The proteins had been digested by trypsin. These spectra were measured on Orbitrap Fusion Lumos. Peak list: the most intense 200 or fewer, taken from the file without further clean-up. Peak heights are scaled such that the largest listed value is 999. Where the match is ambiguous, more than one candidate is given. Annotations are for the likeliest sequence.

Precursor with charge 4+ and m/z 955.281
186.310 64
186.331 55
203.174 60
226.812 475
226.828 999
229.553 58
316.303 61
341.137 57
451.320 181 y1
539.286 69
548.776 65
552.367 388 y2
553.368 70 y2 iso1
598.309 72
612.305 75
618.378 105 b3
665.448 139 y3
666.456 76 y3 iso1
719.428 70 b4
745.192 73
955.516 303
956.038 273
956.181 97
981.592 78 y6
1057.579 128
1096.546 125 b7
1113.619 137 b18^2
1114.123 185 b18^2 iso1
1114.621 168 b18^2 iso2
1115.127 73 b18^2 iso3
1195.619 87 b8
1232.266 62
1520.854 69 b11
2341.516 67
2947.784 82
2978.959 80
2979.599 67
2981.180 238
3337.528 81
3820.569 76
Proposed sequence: (tmtpro)-EALTFDDVLLVPAHSTVLPNTADLSTQLTK(tmtpro)
Certainty: 0.90
Other possibilities: none found
Modifications: a TMTpro tag on the N-terminus and a TMTpro tag on K30 | Explained intensity: 34% | Bond coverage: 10 of 29 | Neutral mass: 3817.095 Da | Residues the ladder does not order: E1-L3, F5-D7, L9-V11, P12-L18, P19-L24, S25-Q27